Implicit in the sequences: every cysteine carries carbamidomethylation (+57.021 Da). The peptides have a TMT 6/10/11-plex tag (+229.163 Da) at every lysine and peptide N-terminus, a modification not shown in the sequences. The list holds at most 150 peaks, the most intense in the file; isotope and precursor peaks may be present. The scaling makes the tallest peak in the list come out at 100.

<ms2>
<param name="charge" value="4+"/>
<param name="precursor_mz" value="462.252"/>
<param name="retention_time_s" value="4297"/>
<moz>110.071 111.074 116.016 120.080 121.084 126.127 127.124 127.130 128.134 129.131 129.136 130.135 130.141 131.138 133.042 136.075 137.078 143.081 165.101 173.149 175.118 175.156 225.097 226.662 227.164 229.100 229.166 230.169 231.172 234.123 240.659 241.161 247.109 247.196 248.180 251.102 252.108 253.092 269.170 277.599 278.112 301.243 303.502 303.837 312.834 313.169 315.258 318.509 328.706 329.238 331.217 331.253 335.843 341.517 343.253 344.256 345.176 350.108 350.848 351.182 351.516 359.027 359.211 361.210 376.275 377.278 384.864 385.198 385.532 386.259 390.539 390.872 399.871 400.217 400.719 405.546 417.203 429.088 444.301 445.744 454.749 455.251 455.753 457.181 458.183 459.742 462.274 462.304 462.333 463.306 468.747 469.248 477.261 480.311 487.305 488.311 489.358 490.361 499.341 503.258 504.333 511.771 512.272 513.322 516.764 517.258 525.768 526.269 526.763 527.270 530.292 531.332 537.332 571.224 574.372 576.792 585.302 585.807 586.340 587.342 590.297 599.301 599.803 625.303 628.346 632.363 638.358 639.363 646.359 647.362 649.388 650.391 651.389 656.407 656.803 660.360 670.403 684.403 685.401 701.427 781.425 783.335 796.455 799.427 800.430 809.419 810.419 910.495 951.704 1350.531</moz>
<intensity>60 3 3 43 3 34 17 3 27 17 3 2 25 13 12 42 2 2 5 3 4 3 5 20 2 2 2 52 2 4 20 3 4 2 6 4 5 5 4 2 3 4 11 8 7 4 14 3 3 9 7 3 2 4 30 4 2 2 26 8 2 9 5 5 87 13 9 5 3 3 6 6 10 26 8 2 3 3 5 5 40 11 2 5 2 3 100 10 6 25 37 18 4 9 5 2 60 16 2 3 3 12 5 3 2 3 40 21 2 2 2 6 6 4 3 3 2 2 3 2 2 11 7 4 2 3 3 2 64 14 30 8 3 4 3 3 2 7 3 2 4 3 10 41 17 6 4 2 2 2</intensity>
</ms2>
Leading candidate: IHGFDHNFCLK (0.99)
Modifications: only the fixed ones
Formula: C79[13C]8H130N20[15N]2O20S
Monoisotopic mass: 1844.9762 Da
Matched intensity: 61%
Backbone bonds with an ion: 10 of 10
Protein: Aldose 1-epimerase (GALM, A0ABI7YSR3)
Position in protein: 289-299
Organism: Felis catus
Precursor neutral mass: 1844.979 Da
Residues the ladder does not order: none
Annotation:
| m/z | ion |
|---|---|
| 376.275 | y1 |
| 110.071 | Imm-H |
| 489.358 | y2 |
| 230.169 | intact tag |
| 120.080 | Imm-F |
| 799.427 | b5 |
| 525.768 | b7++ |
| 468.747 | b6++ |
| 126.127 | reporter ion |
| 649.388 | y3 |
| 343.253 | b1 |
| 128.134 | reporter ion |
| 350.848 | b7+++ |
| 400.217 | b5++ |
| 130.141 | reporter ion |
| 526.269 | b7++ isotope |
| 240.659 | b2++ |
| 469.248 | b6++ isotope |
| 129.131 | reporter ion |
| 800.430 | b5 isotope |
| 127.124 | reporter ion |
| 490.361 | y2 isotope |
| 315.258 | a1 |
| 377.278 | y1 isotope |
| 131.138 | reporter ion |
| 133.042 | Imm-C(cam) |
| 599.301 | b8++ |
| 796.455 | y4 |
| 399.871 | b8+++ |
| 480.311 | b2 |
| 400.719 | b5++ isotope |
| 650.391 | y3 isotope |
| 351.182 | b7+++ isotope |
| 684.403 | b4 |
| 312.834 | b6+++ |
| 599.803 | b8++ isotope |
| 537.332 | b3 |
| 457.181 | HGFD internal |
| 252.108 | HN internal |
| 253.092 | DH internal |
| 225.097 | DH-CO internal |
| 656.407 | a4 |
| 344.256 | b1 isotope |
| 313.169 | b6+++ isotope |
| 269.170 | b3++ |
| 241.161 | b2++ isotope |
| 632.363 | y3-NH3 |
| 651.389 | y3 2nd isotope |
| 129.136 | reporter ion |
| 459.742 | b6-H2O++ |
| 517.258 | b7-NH3++ |
| 127.130 | reporter ion |
| 685.401 | b4 isotope |
| 121.084 | Imm-F isotope |
| 111.074 | Imm-H isotope |
| 351.516 | b7+++ 2nd isotope |
| 590.297 | b8-H2O++ |
| 516.764 | b7-H2O++ |
| 458.183 | HGFD internal isotope |
| 910.495 | y5 |
| 130.135 | reporter ion |
| 231.172 | intact tag isotope |

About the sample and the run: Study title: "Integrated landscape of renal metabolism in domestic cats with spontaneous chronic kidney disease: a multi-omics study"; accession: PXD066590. Organism(s): Felis catus. Recorded for this sample: material: kidney cortex. Digestion protease: trypsin. The measurements were made on Orbitrap Fusion Lumos.